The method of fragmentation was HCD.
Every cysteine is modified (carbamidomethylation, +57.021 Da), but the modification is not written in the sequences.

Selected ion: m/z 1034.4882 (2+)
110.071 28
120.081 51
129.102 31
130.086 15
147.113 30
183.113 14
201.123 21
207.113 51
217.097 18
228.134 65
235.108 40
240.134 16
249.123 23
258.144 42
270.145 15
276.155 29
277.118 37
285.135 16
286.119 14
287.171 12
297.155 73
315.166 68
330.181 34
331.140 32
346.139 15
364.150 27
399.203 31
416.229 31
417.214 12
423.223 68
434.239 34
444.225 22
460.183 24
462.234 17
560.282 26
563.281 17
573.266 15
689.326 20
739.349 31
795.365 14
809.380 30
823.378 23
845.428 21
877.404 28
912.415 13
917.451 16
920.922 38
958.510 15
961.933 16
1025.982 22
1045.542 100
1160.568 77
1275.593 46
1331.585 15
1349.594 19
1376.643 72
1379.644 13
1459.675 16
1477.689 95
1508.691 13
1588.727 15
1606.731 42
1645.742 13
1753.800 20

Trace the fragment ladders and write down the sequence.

The precursor m/z of 1034.4882 at charge 2+ translates to a neutral mass of 2066.962 Da.

Stepping through the y ions from the C-terminus, beginning from water plus a proton (19.018):
y1 147.113: +128.095 = K
y2 276.155: +129.042 = E
y3 423.223: +147.068 = F
y4 560.282: +137.059 = H
y5 689.326: +129.044 = E
y6 845.428: +156.102 = R
y7 958.510: +113.082 = L/I
y8 1045.542: +87.032 = S
y9 1160.568: +115.026 = D
y10 1275.593: +115.025 = D
y11 1376.643: +101.050 = T
y12 1477.689: +101.046 = T
y13 1606.731: +129.042 = E
y14 1753.800: +147.069 = F
Beyond the last y ion, up to the whole peptide (MH+): 314.17 = maybe K + W; order not shown

We read the b series from the N-terminus, starting from a proton (1.007):
b 228.134: +227.127 = maybe A + R, or L/I + N, or Q + V; order not shown
b 315.166: +87.032 = S
b 462.234: +147.068 = F
b 1379.644: +917.410 = a gap that this step does not resolve
b 1508.691: +129.047 = E
b 1645.742: +137.051 = H
Remaining mass between the last b ion and MH+ - H2O: 404.22 = a gap that this step does not resolve

These steps get as far as [227.127 Da]SFETTDDSLREHFEK, leaving the gaps open. L = Leu or Ile.

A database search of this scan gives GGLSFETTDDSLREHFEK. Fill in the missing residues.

Gap 227.127 -> GGL (227.127)
Total: 2066.955 Da calculated, 2066.962 Da from the precursor.

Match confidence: 99%
Peaks accounted for: y1 at 147.113 | y2 at 276.155 | y3 at 423.223 | y4 at 560.282 | y5 at 689.326 | y6 at 845.428 | y7 at 958.510 | y8 at 1045.542 | y9 at 1160.568 | y10 at 1275.593 | y11 at 1376.643 | y12 at 1477.689 | y12(2+) at 739.349 | y13 at 1606.731 | y14 at 1753.800 | y14(2+) at 877.404 | y15(2+) at 920.922 | b3 at 228.134 | b4 at 315.166 | b5 at 462.234 | b13 at 1379.644 | b14 at 1508.691 | b15 at 1645.742 | b15(2+) at 823.378 | y1-H2O at 129.102 | y1-NH3 at 130.086 | y2-H2O at 258.144 | y12-H2O at 1459.675 | y13-H2O at 1588.727 | y15-NH3(2+) at 912.415 | b4-H2O at 297.155 | b5-H2O at 444.225 | b6-H2O at 573.266 | a4 at 287.171 | a5 at 434.239 | int(LS-H2O) at 183.113 | int(LS) at 201.123 | int(SF-CO) at 207.113 | int(SF-H2O) at 217.097 | int(SF) at 235.108 | int(FE-CO) at 249.123 | int(FE) at 277.118 | int(HF) at 285.135 | int(SFE-H2O) at 346.139 | int(SFE) at 364.150 | Imm-H at 110.071 | Imm-F at 120.081